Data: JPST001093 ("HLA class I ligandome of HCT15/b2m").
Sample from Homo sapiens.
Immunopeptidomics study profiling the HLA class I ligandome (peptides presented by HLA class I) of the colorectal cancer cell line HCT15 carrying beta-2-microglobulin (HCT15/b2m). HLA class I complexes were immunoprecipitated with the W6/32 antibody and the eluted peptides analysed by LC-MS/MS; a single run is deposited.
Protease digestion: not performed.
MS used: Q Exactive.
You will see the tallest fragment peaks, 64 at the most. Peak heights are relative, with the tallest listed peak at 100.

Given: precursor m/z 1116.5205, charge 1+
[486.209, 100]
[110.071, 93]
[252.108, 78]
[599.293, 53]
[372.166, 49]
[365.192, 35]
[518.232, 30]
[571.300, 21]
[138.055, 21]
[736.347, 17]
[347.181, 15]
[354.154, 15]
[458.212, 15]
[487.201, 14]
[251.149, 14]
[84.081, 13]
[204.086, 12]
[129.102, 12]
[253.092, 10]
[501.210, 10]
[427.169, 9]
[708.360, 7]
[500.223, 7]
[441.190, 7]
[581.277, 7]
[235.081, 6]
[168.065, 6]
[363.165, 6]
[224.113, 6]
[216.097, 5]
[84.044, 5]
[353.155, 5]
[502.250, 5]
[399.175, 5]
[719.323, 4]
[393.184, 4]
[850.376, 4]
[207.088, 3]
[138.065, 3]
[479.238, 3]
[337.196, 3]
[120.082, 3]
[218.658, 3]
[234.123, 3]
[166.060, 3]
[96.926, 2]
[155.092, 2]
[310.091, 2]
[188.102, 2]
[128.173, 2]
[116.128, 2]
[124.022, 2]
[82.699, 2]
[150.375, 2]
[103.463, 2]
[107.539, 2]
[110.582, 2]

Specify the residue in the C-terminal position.
Phenylalanine, F.

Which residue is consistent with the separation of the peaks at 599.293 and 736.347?
The peaks are 137.054 apart, matching histidine (H) with residue mass 137.059.

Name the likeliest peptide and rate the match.
SFHNIHNTF (high, 95%)

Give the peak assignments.
immonium H 110.07
immonium F 120.08
int. NT-CO 188.10
int. NT 216.10
int. HN-CO 224.11
int. IH 251.15
int. HN 252.11
int. HNT 353.16
y3-H2O+ 363.17
int. HNI 365.19
b3+ 372.17
int. FHN 399.18
a4+ 458.21
int. NIHN 479.24
b4+ 486.21
y4-H2O+ 500.22
y4-NH3+ 501.21
int. HNIH 502.25
y4+ 518.23
a5+ 571.30
b5-H2O+ 581.28
b5+ 599.29
a6+ 708.36
b6-NH3+ 719.32
b6+ 736.35

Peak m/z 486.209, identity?
Ion b4+ is the peak at m/z 486.209: the first 4 residues (SFHN), charge 1+.